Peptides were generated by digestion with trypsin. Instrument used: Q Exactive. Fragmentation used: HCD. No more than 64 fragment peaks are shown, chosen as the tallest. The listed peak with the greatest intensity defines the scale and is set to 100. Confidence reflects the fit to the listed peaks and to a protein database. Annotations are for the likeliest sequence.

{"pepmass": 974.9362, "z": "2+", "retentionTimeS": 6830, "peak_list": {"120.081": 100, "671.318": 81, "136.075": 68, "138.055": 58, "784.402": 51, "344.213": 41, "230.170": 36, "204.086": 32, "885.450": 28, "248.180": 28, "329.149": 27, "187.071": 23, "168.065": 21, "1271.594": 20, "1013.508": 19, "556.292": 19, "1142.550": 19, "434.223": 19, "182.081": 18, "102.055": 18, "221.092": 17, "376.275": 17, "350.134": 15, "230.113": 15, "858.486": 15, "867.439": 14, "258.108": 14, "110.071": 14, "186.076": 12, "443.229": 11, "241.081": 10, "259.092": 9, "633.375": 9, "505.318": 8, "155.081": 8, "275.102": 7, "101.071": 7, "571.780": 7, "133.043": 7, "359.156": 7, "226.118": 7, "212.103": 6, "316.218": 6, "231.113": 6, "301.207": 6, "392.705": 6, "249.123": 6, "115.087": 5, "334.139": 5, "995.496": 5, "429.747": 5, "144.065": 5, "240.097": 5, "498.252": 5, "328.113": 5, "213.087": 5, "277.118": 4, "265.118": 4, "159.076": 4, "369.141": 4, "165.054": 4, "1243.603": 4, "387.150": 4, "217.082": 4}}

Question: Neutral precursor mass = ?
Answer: The expression (m/z − 1.00728) × 2 evaluates to 1947.858 Da.

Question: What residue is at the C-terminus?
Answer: Tyrosine, symbol Y.

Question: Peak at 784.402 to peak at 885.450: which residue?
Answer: Subtraction gives 101.048, which matches the residue mass of threonine (T) (101.048).

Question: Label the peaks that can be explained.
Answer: 182.081 = y1+; 329.149 = y2+; 344.213 = b1+; 556.292 = b3+; 671.318 = b4+; 784.402 = b5+; 885.450 = b6+; 1013.508 = b7+; 1142.550 = b8+; 1271.594 = b9+; 867.439 = b6-H2O+; 995.496 = b7-H2O+; 316.218 = a1+; 1243.603 = a9+; 159.076 = internal-GE-CO; 187.071 = internal-GE; 212.103 = internal-TQ-H2O; 213.087 = internal-PD; 221.092 = internal-YG; 230.113 = internal-TQ; 240.097 = internal-QE-H2O; 241.081 = internal-EE-H2O; 249.123 = internal-EF-CO; 258.108 = internal-QE; 259.092 = internal-EE; 277.118 = internal-EF; 328.113 = internal-PDD; 334.139 = internal-GEF; 350.134 = internal-EYG; 359.156 = internal-TQE; 369.141 = internal-QEE-H2O; 387.150 = internal-QEE; 101.071 = imm Q; 102.055 = imm E; 120.081 = imm F; 136.075 = imm Y; 230.170 = tag ion

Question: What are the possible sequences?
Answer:
  [TMT6plex]-NPDDITQEEYGEFY (prob. 0.99)

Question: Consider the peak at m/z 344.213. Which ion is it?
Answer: The peak at m/z 344.213 belongs to b1+, i.e. the first residue (N), charge 1+.

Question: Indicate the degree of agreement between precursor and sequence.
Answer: With a calculated m/z of 974.9361, the error comes to +0.1 ppm.